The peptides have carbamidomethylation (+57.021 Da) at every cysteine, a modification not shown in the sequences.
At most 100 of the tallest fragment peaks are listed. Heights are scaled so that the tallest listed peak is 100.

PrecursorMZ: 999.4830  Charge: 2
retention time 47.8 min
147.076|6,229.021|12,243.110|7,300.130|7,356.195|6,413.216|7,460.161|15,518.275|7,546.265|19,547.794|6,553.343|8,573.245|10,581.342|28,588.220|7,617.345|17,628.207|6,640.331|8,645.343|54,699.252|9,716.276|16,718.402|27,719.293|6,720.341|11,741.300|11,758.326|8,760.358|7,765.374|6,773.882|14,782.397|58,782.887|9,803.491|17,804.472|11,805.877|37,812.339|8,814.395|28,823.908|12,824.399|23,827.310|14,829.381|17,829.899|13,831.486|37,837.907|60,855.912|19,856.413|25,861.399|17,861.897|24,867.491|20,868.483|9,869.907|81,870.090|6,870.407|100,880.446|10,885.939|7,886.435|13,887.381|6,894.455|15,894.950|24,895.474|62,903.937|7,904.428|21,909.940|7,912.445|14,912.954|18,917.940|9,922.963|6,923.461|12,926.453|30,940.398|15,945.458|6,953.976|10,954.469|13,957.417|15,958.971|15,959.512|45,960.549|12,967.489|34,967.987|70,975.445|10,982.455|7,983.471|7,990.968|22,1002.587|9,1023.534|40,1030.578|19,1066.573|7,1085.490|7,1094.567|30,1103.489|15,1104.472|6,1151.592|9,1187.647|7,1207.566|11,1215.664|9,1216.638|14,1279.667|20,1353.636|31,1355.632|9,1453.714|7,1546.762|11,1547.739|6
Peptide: M[Oxidation]REIVHIQAGQCGNQIGA
Confidence: low, 50%
Lower-ranked matches: M[Oxidation]REIVHLQAGQCGNQIGA (low, 50%)
Measured neutral mass: 1996.951 Da
Fragment ions (first sequence): 147.076 is y2; 300.130 is int(GNQ); 356.195 is int(NQI); 413.216 is int(GNQI); 460.161 is int(QCGN); 518.275 is a4; 546.265 is b4; 547.794 is b9^2; 581.342 is b5-CH4SO; 617.345 is a5; 640.331 is b11^2; 645.343 is b5; 718.402 is b6-CH4SO; 720.341 is b12^2; 765.374 is b6-NH3; 782.397 is b6; 805.877 is b14^2; 831.486 is b7-CH4SO; 861.399 is b15-NH3^2; 861.897 is b15-NH3^2 isotope; 867.491 is a7; 869.907 is b15^2; 870.407 is b15^2 isotope; 887.381 is y9-NH3; 895.474 is b7; 917.940 is b16-NH3^2; 926.453 is b16^2; 967.489 is prec-CH4SO^2; 967.987 is prec-CH4SO^2 isotope; 975.445 is y10; 990.968 is prec-NH3^2; 1023.534 is b8; 1030.578 is b9-CH4SO; 1094.567 is b9; 1103.489 is y11; 1151.592 is b10; 1215.664 is b11-CH4SO; 1279.667 is b11; 1353.636 is y13

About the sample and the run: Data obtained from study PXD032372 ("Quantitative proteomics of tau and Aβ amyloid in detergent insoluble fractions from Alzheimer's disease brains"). The origin of the sample is Homo sapiens. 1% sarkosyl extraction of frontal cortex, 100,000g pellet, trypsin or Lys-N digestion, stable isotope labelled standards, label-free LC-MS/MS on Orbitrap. Sample conditions: material: frontal cortex; clinical group: Alzheimer's disease. Proteolysis was carried out with Lys-N. Instrument: Orbitrap Eclipse; fragmentation: HCD.